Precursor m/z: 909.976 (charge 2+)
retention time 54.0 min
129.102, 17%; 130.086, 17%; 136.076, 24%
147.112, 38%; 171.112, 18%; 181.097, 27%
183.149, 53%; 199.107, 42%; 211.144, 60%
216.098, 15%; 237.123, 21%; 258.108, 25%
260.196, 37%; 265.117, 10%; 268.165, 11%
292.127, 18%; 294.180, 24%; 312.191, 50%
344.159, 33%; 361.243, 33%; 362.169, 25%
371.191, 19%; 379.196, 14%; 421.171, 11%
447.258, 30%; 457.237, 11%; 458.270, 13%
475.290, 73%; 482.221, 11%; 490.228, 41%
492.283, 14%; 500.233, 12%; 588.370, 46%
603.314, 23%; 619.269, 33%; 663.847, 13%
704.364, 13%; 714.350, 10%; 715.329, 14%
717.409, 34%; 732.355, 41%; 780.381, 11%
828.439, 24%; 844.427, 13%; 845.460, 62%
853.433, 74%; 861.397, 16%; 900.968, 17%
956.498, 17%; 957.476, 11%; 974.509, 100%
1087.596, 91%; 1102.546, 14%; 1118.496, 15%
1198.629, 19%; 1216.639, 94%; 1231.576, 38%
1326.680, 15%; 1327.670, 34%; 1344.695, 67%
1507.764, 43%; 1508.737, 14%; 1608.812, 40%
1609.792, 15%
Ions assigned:
147.112 y1
260.196 y2
361.243 y3
475.290 y4
588.370 y5
717.409 y6
974.509 y8
1087.596 y9
1216.639 y10
1344.695 y11
1507.764 y12
1608.812 y13
853.433 y14^2
211.144 b2
312.191 b3
603.314 b5
732.355 b6
1102.546 b9
1231.576 b10
129.102 y1-H2O
130.086 y1-NH3
828.439 y7-NH3
956.498 y8-H2O
957.476 y8-NH3
1198.629 y10-H2O
1327.670 y11-NH3
663.847 y11-H2O^2
844.427 y14-H2O^2
294.180 b3-H2O
714.350 b6-H2O
715.329 b6-NH3
183.149 a2
704.364 a6
900.968 parent-H2O^2
171.112 int PT-CO
181.097 int PT-H2O
199.107 int PT
216.098 int NT
237.123 int TY-CO
258.108 int QE
265.117 int TY
292.127 int YQ
344.159 int PTY-H2O
362.169 int PTY
371.191 int QEL
421.171 int YQE
490.228 int PTYQ
500.233 int QELE
619.269 int PTYQE
136.076 imm Y
Top candidate: LPTYQELEQEINTLK
Reliability: near certain
Modified residues: none
Calculated monoisotopic mass: 1817.9411 Da
Neutral mass: 1817.937 Da
Order not fixed by the main ion series: E8-Q9

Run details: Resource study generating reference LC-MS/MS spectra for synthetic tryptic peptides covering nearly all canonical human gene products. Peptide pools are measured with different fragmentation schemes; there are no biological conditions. The technique used to fragment the peptides was HCD. No biological sample was used; the peptides were synthesised.